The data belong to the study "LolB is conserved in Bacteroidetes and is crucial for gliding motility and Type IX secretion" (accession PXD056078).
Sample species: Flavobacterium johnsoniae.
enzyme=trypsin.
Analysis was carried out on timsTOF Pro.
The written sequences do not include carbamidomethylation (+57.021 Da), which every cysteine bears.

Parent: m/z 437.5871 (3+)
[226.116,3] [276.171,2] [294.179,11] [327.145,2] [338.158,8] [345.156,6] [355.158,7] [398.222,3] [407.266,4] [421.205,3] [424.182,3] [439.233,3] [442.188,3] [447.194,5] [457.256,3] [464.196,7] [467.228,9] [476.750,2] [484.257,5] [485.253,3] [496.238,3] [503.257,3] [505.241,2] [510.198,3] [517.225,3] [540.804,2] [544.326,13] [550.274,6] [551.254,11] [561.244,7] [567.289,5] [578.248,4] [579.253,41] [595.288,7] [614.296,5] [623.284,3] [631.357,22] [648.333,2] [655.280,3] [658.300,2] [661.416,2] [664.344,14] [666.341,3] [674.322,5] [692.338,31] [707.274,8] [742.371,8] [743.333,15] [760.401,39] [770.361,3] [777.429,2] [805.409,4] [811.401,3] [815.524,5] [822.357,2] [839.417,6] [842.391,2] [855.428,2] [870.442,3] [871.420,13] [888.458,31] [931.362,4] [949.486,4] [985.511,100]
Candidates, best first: {"IVIPQESHIFK": 0.99}
Modified residues: none; Calculated monoisotopic mass: 1309.7394 Da; Share of listed intensity explained: 58%; Protein: Acyl-[acyl-carrier-protein] desaturase (SAMN05444388_108145, A0A1M6PN58); Location: 313-323; Species: Flavobacterium johnsoniae; Order not shown by the fragments: I1-I3, F10-K11
What each peak is: 276.17 y2-H2O | 294.18 y2 | 398.22 int HIF | 407.27 y3 | 467.23 int ESHI | 484.26 y8-H2O++ | 485.25 int SHIF | 544.33 y4 | 579.25 int PQESH | 631.36 y5 | 692.34 int PQESHI | 760.40 y6 | 870.44 y7-H2O | 888.46 y7 | 985.51 y8